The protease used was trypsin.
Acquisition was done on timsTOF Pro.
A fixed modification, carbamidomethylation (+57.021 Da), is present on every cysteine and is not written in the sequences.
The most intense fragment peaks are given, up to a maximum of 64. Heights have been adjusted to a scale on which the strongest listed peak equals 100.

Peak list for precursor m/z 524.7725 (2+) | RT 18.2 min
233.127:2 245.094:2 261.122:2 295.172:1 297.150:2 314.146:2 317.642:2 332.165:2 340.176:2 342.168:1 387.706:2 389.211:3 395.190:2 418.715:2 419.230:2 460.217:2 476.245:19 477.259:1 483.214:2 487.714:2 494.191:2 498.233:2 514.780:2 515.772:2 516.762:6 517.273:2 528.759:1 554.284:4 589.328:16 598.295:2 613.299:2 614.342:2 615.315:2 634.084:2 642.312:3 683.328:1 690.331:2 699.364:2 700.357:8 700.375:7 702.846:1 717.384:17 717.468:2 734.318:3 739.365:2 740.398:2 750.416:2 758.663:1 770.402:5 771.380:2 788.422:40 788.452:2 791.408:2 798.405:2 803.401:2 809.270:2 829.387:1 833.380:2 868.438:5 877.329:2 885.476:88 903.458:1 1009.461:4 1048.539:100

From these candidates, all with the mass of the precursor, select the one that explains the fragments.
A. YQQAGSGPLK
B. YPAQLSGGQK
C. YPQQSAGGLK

B, i.e. YPAQLSGGQK. Matching the b and y ions to the spectrum gives 1 for A, 9 for B and 3 for C.

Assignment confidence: very high
Annotation:
233.13 → a2
261.12 → b2
295.17 → y6^2
314.15 → b3-H2O
389.21 → y4
460.22 → b4
476.25 → y5
515.77 → prec-H2O^2
589.33 → y6
700.36 → y7-NH3
717.38 → y7
788.42 → y8
885.48 → y9
1048.54 → prec